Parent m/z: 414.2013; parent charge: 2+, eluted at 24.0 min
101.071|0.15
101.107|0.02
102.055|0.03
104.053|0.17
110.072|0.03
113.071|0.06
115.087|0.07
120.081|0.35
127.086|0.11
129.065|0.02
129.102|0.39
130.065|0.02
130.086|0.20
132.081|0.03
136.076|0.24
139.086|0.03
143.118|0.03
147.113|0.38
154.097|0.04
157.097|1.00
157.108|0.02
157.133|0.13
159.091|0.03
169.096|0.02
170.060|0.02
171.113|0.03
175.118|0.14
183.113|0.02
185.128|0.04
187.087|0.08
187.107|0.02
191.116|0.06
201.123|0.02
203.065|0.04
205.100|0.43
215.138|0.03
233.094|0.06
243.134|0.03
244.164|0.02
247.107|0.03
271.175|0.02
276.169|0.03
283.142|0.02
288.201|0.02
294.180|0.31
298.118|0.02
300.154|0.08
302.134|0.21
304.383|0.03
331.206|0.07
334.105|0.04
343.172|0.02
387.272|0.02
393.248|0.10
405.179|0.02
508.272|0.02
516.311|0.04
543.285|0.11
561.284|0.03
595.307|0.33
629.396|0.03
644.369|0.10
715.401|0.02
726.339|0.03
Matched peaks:
101.107: imm(K)
104.053: imm(M)
120.081: imm(F)
129.102: y1-H2O
130.086: y1-NH3
147.113: y1
205.100: a2
233.094: b2
276.169: y2-H2O
294.180: y2
302.134: internal SDV
334.105: internal MSD
393.248: y3
508.272: y4
595.307: y5
726.339: y6
Matches:
1) TMSDVFK [99%]
Mods: none
Molecular formula: C36H58N8O12S
Calculated monoisotopic mass: 826.3895 Da
Error: -1.7 ppm
Explained intensity: 48%
Bond coverage: 6 of 6
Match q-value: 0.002
Protein: RRM domain-containing protein (PCOR1329_LOCUS51424, A0ABN9UT49)

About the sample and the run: Taxon: Prorocentrum donghaiense. Metaproteomic comparison of field-collected cells of the bloom-forming marine dinoflagellate Prorocentrum donghaiense at non-bloom, mid-bloom and late-bloom stages, asking how high biomass growth is sustained under low CO2 and inorganic nutrients. The deposited runs appear to be high-pH fractions of peptide samples. The sample: material: cells (field phytoplankton); setting: coastal sea, dinoflagellate bloom area; extract: tryptic peptides, high-pH reversed-phase fraction. Digestion was done with trypsin. MS2 spectra: HCD, acquired on Q Exactive HF.